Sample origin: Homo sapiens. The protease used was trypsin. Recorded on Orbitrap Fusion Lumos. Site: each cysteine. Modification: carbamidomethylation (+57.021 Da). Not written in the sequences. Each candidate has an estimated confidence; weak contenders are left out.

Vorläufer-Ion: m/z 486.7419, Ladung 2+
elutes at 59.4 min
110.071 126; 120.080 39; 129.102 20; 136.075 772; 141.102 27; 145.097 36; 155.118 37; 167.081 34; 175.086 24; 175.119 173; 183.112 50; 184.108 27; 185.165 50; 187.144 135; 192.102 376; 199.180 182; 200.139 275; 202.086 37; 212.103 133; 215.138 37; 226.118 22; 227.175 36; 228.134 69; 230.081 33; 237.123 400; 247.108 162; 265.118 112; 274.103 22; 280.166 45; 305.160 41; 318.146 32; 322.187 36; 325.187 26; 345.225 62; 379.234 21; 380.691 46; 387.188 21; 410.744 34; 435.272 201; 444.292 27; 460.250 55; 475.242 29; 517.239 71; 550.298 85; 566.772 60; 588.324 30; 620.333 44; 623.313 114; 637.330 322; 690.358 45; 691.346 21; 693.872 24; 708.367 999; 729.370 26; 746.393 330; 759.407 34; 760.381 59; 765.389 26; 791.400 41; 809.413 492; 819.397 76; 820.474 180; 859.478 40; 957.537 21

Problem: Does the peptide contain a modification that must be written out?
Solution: No modifications to list.

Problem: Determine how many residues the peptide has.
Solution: Peptide length = 8 residues.

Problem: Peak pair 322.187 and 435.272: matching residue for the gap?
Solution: Gap of 113.085 observed, consistent with residue mass 113.084 for leucine or isoleucine (L/I).

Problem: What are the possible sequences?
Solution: YTASDLFR (99%)

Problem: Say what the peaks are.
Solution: 175.12 = y1 +R; 322.19 = y2 +F; 435.27 = y3 +L; 550.30 = y4 +D; 637.33 = y5 +S; 708.37 = y6 +A; 809.41 = y7 +T; 265.12 = b2 +YT; 305.16 = y2-NH3; 690.36 = y6-H2O; 691.35 = y6-NH3; 791.40 = y7-H2O; 247.11 = b2-H2O; 318.15 = b3-H2O; 237.12 = a2; 274.10 = ASD internal; 387.19 = ASDL internal; 120.08 = imm(F); 136.08 = imm(Y)